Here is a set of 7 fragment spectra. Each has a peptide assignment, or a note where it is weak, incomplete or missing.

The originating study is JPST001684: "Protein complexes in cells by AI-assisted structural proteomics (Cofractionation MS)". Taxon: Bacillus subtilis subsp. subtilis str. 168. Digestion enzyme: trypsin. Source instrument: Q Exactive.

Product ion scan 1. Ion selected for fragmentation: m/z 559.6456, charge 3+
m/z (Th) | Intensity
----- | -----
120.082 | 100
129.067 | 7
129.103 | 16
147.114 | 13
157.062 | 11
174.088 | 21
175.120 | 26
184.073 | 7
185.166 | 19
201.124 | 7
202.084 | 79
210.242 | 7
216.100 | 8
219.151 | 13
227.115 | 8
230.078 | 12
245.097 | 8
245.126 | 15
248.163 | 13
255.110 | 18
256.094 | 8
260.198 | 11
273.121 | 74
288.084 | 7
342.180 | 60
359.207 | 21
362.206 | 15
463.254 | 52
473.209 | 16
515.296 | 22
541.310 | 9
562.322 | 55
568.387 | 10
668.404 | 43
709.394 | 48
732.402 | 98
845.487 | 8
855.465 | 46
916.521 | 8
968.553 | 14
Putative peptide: KVQLVGDDLFVTNTK (0.99)
Precursor mass error: +0.3 ppm; Backbone bonds with an ion: 8 of 14; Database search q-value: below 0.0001; Species: Bacillus subtilis
Ion assignments: y1 = 147.114; y2 = 248.163; y3 = 362.206; y4 = 463.254; y5 = 562.322; y6 = 709.394; b5 = 568.387; b8 = 855.465; b9 = 968.553; y1-H2O = 129.103; internal-GDD = 288.084; F immonium = 120.082

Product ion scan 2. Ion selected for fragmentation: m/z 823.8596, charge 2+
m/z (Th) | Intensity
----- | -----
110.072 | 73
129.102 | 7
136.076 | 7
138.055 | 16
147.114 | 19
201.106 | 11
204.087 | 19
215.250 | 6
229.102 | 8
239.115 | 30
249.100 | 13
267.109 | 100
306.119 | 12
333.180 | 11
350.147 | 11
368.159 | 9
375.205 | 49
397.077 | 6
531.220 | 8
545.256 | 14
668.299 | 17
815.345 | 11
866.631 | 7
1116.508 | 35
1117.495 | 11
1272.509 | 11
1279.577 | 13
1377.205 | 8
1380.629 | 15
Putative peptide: HETYPTDENGQPMK (0.90)
Precursor mass error: +0.2 ppm; Backbone bonds with an ion: 5 of 13; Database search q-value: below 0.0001; Species: Bacillus subtilis
Ion assignments: y1 = 147.114; y3 = 375.205; y10 = 1116.508; y11 = 1279.577; y12 = 1380.629; b2 = 267.109; b3 = 368.159; b4 = 531.220; b11 = 1272.509; y1-H2O = 129.102; b2-H2O = 249.100; b3-H2O = 350.147; a2 = 239.115; p-NH3++ = 815.345; internal-PM-CO = 201.106; internal-PM = 229.102; H immonium = 110.072; Y immonium = 136.076

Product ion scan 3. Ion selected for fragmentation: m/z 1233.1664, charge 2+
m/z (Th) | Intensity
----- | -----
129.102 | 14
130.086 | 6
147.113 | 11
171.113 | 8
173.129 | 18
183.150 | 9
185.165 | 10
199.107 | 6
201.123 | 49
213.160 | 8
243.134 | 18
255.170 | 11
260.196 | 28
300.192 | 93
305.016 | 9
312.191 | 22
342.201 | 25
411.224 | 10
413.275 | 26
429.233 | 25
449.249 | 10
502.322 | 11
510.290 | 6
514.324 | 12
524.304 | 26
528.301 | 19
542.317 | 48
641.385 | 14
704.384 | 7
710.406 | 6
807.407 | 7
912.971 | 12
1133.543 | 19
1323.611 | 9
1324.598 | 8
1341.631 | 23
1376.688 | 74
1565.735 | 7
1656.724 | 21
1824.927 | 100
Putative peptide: SLVIEVPITHPDIEAFSDLELK (0.90)
Precursor mass error: +3.3 ppm; Backbone bonds with an ion: 10 of 21; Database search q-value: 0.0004; Species: Bacillus subtilis
Ion assignments: y1 = 147.113; y2 = 260.196; y4 = 502.322; y6 = 704.384; y12 = 1376.688; y16 = 1824.927; y16++ = 912.971; b2 = 201.123; b3 = 300.192; b4 = 413.275; b5 = 542.317; b6 = 641.385; y1-H2O = 129.102; y1-NH3 = 130.086; b5-H2O = 524.304; a2 = 173.129; a5 = 514.324; internal-LV-CO = 185.165; internal-LV = 213.160; internal-IE = 243.134; internal-PIT = 312.191; internal-VIE = 342.201; internal-PITH = 449.249

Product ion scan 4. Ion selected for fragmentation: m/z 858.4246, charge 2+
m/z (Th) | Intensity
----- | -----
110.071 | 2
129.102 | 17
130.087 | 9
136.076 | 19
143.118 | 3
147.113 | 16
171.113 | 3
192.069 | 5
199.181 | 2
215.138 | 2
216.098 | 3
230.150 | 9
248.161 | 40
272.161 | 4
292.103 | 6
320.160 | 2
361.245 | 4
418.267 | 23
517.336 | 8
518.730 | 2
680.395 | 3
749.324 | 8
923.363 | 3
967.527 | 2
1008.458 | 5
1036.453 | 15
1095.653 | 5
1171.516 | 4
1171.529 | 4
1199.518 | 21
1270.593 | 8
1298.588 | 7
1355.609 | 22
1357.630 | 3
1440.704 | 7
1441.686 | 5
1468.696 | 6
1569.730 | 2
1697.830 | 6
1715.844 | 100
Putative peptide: TNFRDDC[+71.0371]LYVGITK (0.90)
Species: Bacillus subtilis
Ion assignments: y1 = 147.113; y2 = 248.161; y3 = 361.245; y4 = 418.267; y5 = 517.336; y6 = 680.395; y8 = 967.527; b2 = 216.098; b6 = 749.324; b7 = 923.363; b8 = 1036.453; b8++ = 518.730; b9 = 1199.518; b10 = 1298.588; b11 = 1355.609; b12 = 1468.696; b13 = 1569.730; y1-H2O = 129.102; y1-NH3 = 130.087; y2-H2O = 230.150; a8 = 1008.458; a9 = 1171.516; a10 = 1270.593; a12 = 1440.704; p = 1715.844; internal-GI-CO = 143.118; internal-GI = 171.113; internal-IT = 215.138; internal-GIT = 272.161; internal-YVG = 320.160; Y immonium = 136.076

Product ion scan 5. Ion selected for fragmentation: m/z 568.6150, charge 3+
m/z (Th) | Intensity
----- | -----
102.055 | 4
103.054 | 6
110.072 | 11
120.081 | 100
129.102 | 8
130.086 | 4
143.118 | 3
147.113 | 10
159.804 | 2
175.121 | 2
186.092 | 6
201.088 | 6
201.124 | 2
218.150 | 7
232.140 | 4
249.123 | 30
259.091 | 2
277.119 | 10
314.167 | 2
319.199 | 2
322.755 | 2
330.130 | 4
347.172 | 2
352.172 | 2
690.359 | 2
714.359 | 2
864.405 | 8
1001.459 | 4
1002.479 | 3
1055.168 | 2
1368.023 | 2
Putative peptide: FEEAIIHC[+71.0371]IEETAK (0.90)
Species: Bacillus subtilis
Ion assignments: y1 = 147.113; y2 = 218.150; y3 = 319.199; y6 = 690.359; y7 = 864.405; y8 = 1001.459; y12++ = 714.359; b2 = 277.119; y1-H2O = 129.102; y1-NH3 = 130.086; y2-NH3 = 201.124; a2 = 249.123; internal-EA = 201.088; internal-EE = 259.091; internal-EEA = 330.130; E immonium = 102.055; H immonium = 110.072; F immonium = 120.081

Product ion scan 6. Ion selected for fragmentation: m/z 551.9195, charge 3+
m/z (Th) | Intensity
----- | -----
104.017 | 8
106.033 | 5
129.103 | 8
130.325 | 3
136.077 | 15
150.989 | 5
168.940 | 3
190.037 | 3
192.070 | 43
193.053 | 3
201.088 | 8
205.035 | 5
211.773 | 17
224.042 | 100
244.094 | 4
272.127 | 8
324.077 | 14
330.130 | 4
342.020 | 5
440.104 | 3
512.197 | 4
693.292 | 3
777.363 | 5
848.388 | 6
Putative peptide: EEAEAYLADMQQQK (0.60)
Ion assignments: y6 = 777.363; y7 = 848.388; b3 = 330.130; y1-H2O = 129.103; b5-H2O = 512.197; Y immonium = 136.077

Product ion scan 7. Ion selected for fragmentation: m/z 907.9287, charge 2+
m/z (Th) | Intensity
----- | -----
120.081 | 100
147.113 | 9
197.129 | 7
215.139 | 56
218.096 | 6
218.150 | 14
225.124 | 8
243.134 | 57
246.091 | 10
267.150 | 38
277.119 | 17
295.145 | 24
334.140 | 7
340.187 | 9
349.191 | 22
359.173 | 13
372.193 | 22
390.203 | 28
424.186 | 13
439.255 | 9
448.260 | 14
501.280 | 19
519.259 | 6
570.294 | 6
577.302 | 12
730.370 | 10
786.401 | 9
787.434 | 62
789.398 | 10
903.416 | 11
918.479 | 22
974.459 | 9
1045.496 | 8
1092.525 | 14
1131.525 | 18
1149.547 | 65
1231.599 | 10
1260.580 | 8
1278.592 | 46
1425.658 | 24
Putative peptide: EIFFEGC[+71.0371]MPIEVMAK (0.90)
Species: Bacillus subtilis
Ion assignments: y1 = 147.113; y2 = 218.150; y3 = 349.191; y4 = 448.260; y5 = 577.302; y7 = 787.434; y8 = 918.479; y9 = 1092.525; y10 = 1149.547; y11 = 1278.592; y12 = 1425.658; b2 = 243.134; b3 = 390.203; y11-H2O = 1260.580; b2-H2O = 225.124; b3-H2O = 372.193; b4-H2O = 519.259; a2 = 215.139; internal-FF-CO = 267.150; internal-FE = 277.119; internal-FF = 295.145; internal-FEG = 334.140; internal-PIE = 340.187; internal-FFE = 424.186; internal-PIEV = 439.255; internal-PIEVM = 570.294; F immonium = 120.081